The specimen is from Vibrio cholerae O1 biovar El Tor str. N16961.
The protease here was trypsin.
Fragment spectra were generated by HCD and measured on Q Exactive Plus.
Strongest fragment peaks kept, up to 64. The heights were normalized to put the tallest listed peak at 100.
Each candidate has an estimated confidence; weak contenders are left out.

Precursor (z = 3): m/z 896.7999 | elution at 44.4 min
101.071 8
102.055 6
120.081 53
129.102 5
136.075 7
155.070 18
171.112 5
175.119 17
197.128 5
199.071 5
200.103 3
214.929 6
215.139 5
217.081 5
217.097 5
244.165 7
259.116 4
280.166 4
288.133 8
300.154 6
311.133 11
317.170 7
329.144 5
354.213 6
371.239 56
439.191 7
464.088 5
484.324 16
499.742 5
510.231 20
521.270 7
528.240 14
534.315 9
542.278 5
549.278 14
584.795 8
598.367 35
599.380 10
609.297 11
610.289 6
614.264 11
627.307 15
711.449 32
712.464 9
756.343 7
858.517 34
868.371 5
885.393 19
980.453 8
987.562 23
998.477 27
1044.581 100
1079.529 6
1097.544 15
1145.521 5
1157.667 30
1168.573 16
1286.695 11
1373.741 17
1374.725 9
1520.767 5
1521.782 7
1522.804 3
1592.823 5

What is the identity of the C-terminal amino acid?
Arginine, i.e. R.

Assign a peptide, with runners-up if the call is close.
EAQQAVEEIVAFSELGEFINLPVR 99%

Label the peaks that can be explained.
1044.581 → y9
371.239 → y3
120.081 → Imm-F
598.367 → y5
858.517 → y7
711.449 → y6
1157.667 → y10
998.477 → b9
987.562 → y8
510.231 → b5-H2O
885.393 → b8
175.119 → y1
1373.741 → y12
484.324 → y4
1168.573 → b11
627.307 → b6
1097.544 → b10
528.240 → b5
311.133 → b3-H2O
609.297 → b6-H2O
101.071 → Imm-Q
439.191 → b4-H2O
354.213 → y3-NH3
102.055 → a1
300.154 → internal-AVE
1079.529 → b10-H2O
329.144 → b3
868.371 → b8-NH3
197.128 → internal-PV
199.071 → internal-SE-H2O
217.081 → internal-SE
171.112 → internal-AV
200.103 → internal-AQ